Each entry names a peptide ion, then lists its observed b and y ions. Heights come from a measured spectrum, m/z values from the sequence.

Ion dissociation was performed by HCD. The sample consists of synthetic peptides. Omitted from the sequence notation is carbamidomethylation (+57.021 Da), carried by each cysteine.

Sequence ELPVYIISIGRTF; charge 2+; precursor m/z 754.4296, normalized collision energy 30
166.086 2 (y1); 243.134 18 (b2); 267.134 6 (y2); 340.187 10 (b3); 423.235 8 (y3);
439.255 9 (b4); 480.257 36 (y4); 593.341 20 (y5); 602.318 16 (b5); 633.366 32 (y11^2+);
680.373 82 (y6); 689.908 2 (y12^2+); 715.403 12 (b6); 793.457 100 (y7); 828.487 1 (b7);
906.541 57 (y8); 1069.604 82 (y9); 1168.672 13 (y10); 1241.725 2 (b11); 1265.725 33 (y11)

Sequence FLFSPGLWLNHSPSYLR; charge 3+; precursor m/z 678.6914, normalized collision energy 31
175.119 7 (y1); 261.160 53 (b2); 288.203 2 (y2); 408.228 6 (b3); 430.225 2 (y7^2+);
451.266 1 (y3); 487.246 1 (y8^2+); 495.260 3 (b4); 543.788 3 (y9^2+); 635.351 20 (y5);
636.828 13 (y10^2+); 693.370 6 (y11^2+); 721.881 11 (y12^2+); 722.383 32 (y6); 770.407 100 (y13^2+);
813.923 36 (y14^2+); 859.442 16 (y7); 887.457 40 (y15^2+); 943.999 3 (y16^2+); 973.485 21 (y8);
1086.569 16 (y9); 1272.648 10 (y10); 1442.754 2 (y12)

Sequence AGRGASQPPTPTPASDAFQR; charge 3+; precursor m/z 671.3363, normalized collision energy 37
129.066 1 (b2); 175.119 10 (y1); 285.167 5 (b3); 303.178 3 (y2); 314.662 5 (b7^2+);
363.188 9 (b8^2+); 411.714 3 (b9^2+); 413.226 3 (b5); 446.220 18 (y8^2+); 450.246 5 (y3);
462.238 2 (b10^2+); 496.743 2 (y9^2+); 500.258 9 (b6); 521.283 37 (y4); 628.316 100 (b7);
636.310 7 (y5); 692.846 9 (y13^2+); 723.342 24 (y6); 725.369 4 (b8); 794.379 22 (y7);
891.432 70 (y8); 923.469 16 (b10); 992.480 8 (y9); 1089.532 44 (y10); 1121.570 3 (b12);
1190.580 4 (y11); 1287.633 7 (y12)

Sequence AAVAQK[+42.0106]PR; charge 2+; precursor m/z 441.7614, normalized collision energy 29
143.081 24 (b2); 175.119 3 (y1); 242.150 24 (b3); 272.172 16 (y2); 285.672 6 (y4^2+);
313.187 5 (b4); 321.190 9 (y5^2+); 370.724 8 (y6^2+); 442.277 34 (y3); 570.336 46 (y4);
641.373 100 (y5); 740.441 33 (y6); 811.478 3 (y7)

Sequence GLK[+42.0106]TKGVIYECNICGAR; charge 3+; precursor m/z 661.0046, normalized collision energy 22
171.113 6 (b2); 175.119 10 (y1); 288.650 5 (y5^2+); 303.178 22 (y3); 341.218 20 (b3);
363.729 8 (b7^2+); 420.271 21 (b8^2+); 425.687 39 (y7^2+); 463.208 94 (y4); 490.208 24 (y8^2+);
501.803 33 (b9^2+); 566.324 40 (b10^2+); 571.740 67 (y9^2+); 576.292 36 (y5); 628.282 23 (y10^2+);
646.339 27 (b11^2+); 690.335 57 (y6); 703.361 50 (b12^2+); 726.451 40 (b7); 759.903 51 (b13^2+);
820.898 46 (y14^2+); 839.535 80 (b8); 850.366 100 (y7); 905.951 47 (y15^2+); 979.408 52 (y8);
1002.598 28 (b9); 1131.641 26 (b10); 1142.472 41 (y9)

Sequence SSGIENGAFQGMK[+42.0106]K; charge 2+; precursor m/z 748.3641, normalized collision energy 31
147.113 25 (y1); 232.093 58 (b3); 317.218 65 (y2); 345.177 26 (b4); 448.259 21 (y3);
505.280 100 (y4); 633.339 26 (y5); 780.407 90 (y6); 851.444 34 (y7); 908.466 96 (y8);
1022.509 82 (y9); 1151.551 93 (y10); 1321.657 9 (y12)

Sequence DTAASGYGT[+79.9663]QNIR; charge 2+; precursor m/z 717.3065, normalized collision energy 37
175.119 85 (y1); 217.082 82 (b2); 288.119 100 (b3); 288.203 25 (y2); 359.156 35 (b4);
402.246 47 (y3); 494.716 11 (y8^2+); 530.305 90 (y4); 768.340 26 (y6); 988.425 39 (y8);
1075.457 48 (y9)